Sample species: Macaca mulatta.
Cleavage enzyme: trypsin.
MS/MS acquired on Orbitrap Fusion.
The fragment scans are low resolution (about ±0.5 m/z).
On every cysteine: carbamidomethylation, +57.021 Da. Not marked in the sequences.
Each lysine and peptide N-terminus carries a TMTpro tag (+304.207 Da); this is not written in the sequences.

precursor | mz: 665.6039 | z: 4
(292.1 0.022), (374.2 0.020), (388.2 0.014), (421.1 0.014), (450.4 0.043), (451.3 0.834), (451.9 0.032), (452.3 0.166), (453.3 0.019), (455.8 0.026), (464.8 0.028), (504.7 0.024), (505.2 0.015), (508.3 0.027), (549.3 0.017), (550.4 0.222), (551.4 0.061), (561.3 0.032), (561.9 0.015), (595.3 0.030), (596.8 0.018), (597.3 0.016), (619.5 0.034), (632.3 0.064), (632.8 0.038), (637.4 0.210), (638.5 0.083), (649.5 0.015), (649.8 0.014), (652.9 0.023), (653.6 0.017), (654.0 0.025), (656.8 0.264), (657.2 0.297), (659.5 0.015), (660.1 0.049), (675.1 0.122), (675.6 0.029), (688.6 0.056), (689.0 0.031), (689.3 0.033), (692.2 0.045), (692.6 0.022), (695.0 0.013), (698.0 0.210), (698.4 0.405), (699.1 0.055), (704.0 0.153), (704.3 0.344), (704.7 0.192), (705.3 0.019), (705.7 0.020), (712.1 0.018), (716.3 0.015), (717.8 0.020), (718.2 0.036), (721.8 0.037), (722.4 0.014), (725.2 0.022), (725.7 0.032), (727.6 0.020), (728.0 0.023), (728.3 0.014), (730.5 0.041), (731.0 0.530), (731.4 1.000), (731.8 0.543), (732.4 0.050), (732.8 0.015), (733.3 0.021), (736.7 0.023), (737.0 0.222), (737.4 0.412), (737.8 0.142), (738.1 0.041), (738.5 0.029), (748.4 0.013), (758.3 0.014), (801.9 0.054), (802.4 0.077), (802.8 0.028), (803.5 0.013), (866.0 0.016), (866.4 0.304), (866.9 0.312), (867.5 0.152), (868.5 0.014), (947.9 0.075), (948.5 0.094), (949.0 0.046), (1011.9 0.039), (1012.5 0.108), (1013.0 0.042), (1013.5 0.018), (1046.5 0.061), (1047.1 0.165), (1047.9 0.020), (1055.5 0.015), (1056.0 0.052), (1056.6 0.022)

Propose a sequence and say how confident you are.
AQVEEFLAEHGSEYQSVK
Probability: 99%

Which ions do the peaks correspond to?
451.3 [y_1], 550.4 [y_2], 551.4 [y_2 iso1], 637.4 [y_3], 638.5 [y_3 iso1], 801.9 [b_12++], 866.9 [b_13++], 947.9 [b_14++], 1012.5 [b_15++]

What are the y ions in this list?
y1, y2 and y3.

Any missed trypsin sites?
None present.